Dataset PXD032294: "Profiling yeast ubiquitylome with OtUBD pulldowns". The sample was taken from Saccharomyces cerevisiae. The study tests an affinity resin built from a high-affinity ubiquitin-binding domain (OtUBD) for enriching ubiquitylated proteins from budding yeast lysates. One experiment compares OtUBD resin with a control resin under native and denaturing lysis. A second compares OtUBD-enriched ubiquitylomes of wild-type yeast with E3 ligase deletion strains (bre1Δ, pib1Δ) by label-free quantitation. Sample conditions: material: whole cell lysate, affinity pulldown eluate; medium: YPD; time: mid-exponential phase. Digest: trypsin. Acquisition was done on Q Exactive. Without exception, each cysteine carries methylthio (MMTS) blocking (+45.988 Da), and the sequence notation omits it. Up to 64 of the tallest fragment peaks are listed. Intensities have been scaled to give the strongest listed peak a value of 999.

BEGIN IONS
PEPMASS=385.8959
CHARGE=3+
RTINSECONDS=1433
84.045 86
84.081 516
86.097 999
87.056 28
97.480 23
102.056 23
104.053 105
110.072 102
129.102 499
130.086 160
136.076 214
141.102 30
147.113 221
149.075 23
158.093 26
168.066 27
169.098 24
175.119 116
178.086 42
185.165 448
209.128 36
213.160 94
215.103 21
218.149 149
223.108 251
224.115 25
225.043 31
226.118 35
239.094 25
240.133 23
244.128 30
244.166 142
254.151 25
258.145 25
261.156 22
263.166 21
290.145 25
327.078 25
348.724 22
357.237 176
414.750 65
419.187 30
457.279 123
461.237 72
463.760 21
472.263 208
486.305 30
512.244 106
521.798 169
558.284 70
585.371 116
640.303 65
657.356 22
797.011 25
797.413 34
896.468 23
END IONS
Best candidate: LVDDKKAPAAK [99%]
Modifications: none; Elemental formula: C51H90N14O16; Share of listed intensity explained: 67%; Bonds covered: 8 of 10; Protein match: Glutamate--tRNA ligase, cytoplasmic (GUS1, P46655)
Annotated peaks:
147.11: y1
218.15: y2
457.28: y5
585.37: y6
357.24: y7(2+)
414.75: y8(2+)
472.26: y9(2+)
521.80: y10(2+)
213.16: b2
129.10: y1-H2O
130.09: y1-NH3
348.72: y7-NH3(2+)
185.17: a2
141.10: int(AP-CO)
169.10: int(AP)
215.10: int(VD)
240.13: int(APA)
244.13: int(DK)
84.08: K-NH3 immonium
86.10: L/I immonium